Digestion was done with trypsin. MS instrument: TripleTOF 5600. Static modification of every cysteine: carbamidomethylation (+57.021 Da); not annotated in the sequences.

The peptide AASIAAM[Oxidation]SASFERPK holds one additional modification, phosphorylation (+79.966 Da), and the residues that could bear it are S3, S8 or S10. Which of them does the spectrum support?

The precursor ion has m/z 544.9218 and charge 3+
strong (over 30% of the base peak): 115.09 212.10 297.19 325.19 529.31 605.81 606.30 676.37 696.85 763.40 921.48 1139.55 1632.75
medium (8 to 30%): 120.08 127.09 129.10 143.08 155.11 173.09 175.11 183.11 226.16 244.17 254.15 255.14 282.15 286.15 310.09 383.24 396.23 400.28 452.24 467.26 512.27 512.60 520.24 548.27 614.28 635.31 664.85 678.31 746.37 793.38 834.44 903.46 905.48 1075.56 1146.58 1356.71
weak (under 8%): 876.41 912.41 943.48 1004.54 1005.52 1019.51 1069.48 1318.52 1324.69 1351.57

Site = S3; peptide = AAS[Phospho]IAAM[Oxidation]SASFERPK. Compatible with y11++ at 605.81, y8 at 921.48 and y10 at 1139.55: S3. Not compatible: S8. There is a fit between y11++ at 605.81, y6 at 763.40 and y8 at 921.48 and S3, and none between y11++ at 605.81, y6 at 763.40 and y8 at 921.48 and S10.

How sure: 0.98
Fragment annotation: y6 (763.40); y11++ (605.81); y8 (921.48); y5 (676.37); b3-H3PO4 (212.10); y4 (529.31); y13-H3PO4++ (696.85); parent (1632.75); y10 (1139.55); b4-H3PO4 (325.19); b6-H3PO4 (467.26); y10-CH4SO (1075.56); y7 (834.44); imm F (120.08); b2 (143.08); y2 (244.17); parent-H3PO4+++ (512.27); y2-H2O (226.16); y3-NH3 (383.24); y8-H2O++ (452.24); y8-H2O (903.46); y1-H2O (129.10); y11-CH4SO (1146.58)